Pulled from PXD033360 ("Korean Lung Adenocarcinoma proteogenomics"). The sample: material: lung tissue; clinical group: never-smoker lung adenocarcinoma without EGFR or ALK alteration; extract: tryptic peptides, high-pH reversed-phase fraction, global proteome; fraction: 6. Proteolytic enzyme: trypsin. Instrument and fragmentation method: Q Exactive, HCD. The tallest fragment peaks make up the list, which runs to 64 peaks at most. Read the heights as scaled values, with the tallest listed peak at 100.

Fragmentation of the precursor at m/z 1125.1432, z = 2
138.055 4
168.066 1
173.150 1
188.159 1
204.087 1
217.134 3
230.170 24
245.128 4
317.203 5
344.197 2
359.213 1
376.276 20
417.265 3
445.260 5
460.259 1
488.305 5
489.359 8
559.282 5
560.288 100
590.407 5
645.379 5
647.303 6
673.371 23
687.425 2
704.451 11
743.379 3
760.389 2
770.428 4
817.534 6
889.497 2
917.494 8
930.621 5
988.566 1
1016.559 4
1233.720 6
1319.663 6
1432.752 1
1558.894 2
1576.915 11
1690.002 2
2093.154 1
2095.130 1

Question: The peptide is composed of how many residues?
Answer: It contains 16 residues.

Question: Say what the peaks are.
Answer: int(PF-CO) at 217.134, whole tag at 230.170, int(PF) at 245.128, b1 at 317.203, int(PFV) at 344.197, y1 at 376.276, a2 at 417.265, b2 at 445.260, y2 at 489.359, b3 at 560.288, y3 at 590.407, a4 at 645.379, int(PFVSTD) at 647.303, b4 at 673.371, y4-NH3 at 687.425, y4 at 704.451, b5 at 770.428, y5 at 817.534, a6 at 889.497, b6 at 917.494, y6 at 930.621, a7 at 988.566, b7 at 1016.559, y9 at 1233.720, b10 at 1319.663, b11 at 1432.752, y12-H2O at 1558.894, y12 at 1576.915, y13 at 1690.002

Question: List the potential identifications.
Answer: [TMT6plex]-SQDIPFVSTDIINTLK[TMT6plex] 0.99